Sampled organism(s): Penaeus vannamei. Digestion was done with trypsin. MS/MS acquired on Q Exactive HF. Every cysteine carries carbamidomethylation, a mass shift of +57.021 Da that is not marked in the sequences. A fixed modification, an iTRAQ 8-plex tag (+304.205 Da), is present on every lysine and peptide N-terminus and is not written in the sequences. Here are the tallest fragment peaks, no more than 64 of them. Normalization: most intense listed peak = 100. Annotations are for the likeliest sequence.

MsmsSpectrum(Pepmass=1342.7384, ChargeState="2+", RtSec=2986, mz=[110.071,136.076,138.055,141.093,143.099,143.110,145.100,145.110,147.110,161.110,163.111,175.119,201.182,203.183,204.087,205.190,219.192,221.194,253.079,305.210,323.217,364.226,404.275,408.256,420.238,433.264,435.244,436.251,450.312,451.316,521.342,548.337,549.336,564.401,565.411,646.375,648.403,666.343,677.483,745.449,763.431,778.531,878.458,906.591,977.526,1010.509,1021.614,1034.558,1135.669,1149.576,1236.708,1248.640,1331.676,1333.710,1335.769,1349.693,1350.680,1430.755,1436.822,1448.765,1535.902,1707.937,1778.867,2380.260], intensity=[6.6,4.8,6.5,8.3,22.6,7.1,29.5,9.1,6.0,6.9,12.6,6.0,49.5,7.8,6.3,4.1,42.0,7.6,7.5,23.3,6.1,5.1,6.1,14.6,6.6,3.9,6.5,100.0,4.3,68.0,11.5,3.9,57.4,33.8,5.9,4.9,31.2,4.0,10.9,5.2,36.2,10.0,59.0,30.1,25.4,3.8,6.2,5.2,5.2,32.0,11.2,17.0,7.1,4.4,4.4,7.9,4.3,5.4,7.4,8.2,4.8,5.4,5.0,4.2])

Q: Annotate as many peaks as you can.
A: 451.32 (y1), 564.40 (y2), 677.48 (y3), 778.53 (y4), 906.59 (y6), 1021.61 (y7), 1135.67 (y8), 1236.71 (y9), 1335.77 (y10), 1436.82 (y11), 1535.90 (y12), 1707.94 (y14), 436.25 (b1), 549.34 (b2), 648.40 (b3), 763.43 (b4), 878.46 (b5), 977.53 (b6), 1034.56 (b7), 1149.58 (b8), 1248.64 (b9), 1349.69 (b10), 1448.77 (b11), 1778.87 (b14), 1010.51 (y17-NH3 2+), 1331.68 (b10-H2O), 1430.76 (b11-H2O), 408.26 (a1), 521.34 (a2), 305.21 (tag ion)

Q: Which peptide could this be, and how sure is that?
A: MIVDDVGDVTVTNDGATILK - almost certain, 99%